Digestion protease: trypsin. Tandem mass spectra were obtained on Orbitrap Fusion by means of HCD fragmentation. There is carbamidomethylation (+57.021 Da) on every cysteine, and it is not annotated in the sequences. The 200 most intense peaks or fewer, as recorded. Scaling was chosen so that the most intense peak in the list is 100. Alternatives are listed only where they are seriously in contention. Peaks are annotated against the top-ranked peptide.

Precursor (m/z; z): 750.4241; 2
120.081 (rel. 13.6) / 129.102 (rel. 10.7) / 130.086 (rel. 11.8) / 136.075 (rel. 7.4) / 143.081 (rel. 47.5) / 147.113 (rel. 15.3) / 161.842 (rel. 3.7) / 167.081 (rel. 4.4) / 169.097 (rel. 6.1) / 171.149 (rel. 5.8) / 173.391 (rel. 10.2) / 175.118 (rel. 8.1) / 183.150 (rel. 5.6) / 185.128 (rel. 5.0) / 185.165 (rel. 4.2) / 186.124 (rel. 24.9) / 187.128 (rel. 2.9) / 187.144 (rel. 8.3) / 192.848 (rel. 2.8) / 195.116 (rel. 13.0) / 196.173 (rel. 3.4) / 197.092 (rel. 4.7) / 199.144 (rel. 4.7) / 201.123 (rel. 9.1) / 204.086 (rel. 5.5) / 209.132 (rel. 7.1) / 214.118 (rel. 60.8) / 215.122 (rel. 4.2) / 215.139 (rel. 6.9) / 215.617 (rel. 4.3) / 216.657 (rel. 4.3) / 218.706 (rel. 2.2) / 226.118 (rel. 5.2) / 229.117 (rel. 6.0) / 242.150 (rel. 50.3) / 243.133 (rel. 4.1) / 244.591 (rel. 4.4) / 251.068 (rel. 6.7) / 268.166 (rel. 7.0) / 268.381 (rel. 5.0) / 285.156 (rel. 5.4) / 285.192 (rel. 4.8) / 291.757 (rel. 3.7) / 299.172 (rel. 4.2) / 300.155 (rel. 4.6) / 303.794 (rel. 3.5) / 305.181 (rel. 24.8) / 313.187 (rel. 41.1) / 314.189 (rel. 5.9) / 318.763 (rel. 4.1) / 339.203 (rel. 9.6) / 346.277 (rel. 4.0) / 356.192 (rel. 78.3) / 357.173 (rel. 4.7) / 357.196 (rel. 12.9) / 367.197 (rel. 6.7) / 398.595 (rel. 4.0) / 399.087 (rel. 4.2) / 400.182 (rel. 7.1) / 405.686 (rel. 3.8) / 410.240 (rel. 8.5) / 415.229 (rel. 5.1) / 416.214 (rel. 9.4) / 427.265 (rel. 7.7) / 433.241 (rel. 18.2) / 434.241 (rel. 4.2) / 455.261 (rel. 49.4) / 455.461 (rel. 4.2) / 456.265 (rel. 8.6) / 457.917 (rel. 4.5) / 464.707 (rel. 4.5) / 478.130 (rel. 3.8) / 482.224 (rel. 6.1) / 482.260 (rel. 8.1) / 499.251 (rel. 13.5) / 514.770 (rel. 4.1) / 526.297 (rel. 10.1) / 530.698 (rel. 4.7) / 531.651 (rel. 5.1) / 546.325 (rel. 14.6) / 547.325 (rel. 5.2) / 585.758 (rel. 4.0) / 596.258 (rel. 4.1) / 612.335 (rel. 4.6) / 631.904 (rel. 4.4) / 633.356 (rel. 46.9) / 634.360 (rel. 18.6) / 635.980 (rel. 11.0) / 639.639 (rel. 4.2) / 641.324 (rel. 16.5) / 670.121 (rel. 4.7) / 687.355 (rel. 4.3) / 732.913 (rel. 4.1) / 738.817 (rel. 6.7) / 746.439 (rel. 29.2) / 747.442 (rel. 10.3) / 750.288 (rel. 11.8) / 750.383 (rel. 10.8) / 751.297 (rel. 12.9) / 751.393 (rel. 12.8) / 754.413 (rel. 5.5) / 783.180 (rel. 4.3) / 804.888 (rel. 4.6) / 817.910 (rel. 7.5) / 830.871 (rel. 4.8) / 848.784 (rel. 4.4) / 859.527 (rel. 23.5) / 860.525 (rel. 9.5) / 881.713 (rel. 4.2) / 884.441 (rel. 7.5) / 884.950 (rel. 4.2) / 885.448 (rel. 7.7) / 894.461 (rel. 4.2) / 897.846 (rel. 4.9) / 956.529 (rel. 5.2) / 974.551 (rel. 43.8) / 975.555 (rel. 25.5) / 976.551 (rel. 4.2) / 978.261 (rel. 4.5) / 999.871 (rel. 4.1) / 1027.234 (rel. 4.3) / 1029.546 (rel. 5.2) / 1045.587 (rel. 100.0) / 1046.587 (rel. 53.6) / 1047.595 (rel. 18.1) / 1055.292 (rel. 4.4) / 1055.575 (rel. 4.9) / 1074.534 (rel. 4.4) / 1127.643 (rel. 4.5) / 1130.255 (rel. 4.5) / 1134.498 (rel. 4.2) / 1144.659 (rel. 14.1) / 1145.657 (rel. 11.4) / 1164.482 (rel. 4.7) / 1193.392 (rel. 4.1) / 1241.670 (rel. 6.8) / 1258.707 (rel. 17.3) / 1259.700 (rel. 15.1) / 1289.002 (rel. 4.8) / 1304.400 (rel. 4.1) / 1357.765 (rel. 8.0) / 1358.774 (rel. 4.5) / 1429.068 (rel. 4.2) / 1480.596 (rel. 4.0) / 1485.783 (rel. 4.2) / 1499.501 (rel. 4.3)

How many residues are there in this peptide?
Number of residues: 14.

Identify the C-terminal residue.
That is lysine (K).

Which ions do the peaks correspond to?
147.113: y(1) +K; 305.181: y(3) +SA; 433.241: y(4) +Q; 546.325: y(5) +L; 633.356: y(6) +S; 746.439: y(7) +L; 859.527: y(8) +L; 974.551: y(9) +D; 1045.587: y(10) +A; 1144.659: y(11) +V; 1258.707: y(12) +N; 1357.765: y(13) +V; 143.081: b(1) +[Carbamyl]-V; 242.150: b(2) +V; 356.192: b(3) +N; 455.261: b(4) +V; 526.297: b(5) +A; 641.324: b(6) +D; 754.413: b(7) +L; 129.102: y(1)-18; 130.086: y(1)-17; 201.123: y(2)-17; 415.229: y(4)-18; 416.214: y(4)-17; 1241.670: y(12)-17; 427.265: a(4); 186.124: internal VN-28; 214.118: internal VN; 229.117: internal DL; 285.156: internal NVA; 300.155: internal ADL; 313.187: internal VNV; 400.182: internal NVAD; 187.128: internal VN-28 13C; 215.122: internal VN 13C; 314.189: internal VNV 13C; 357.196: b(3) 13C; 434.241: y(4) 13C; 456.265: b(4) 13C; 547.325: y(5) 13C; 634.360: y(6) 13C; 747.442: y(7) 13C; 860.525: y(8) 13C; 975.555: y(9) 13C; 976.551: y(9) 13C2; 1046.587: y(10) 13C; 1047.595: y(10) 13C2; 1145.657: y(11) 13C; 1259.700: y(12) 13C; 1358.774: y(13) 13C

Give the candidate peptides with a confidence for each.
[Carbamyl]-VVNVADLLSLQSAK (0.90)

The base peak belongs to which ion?
For m/z 1045.587, the assignment is y(10): the last 10 residues (ADLLSLQSAK), charge 1+.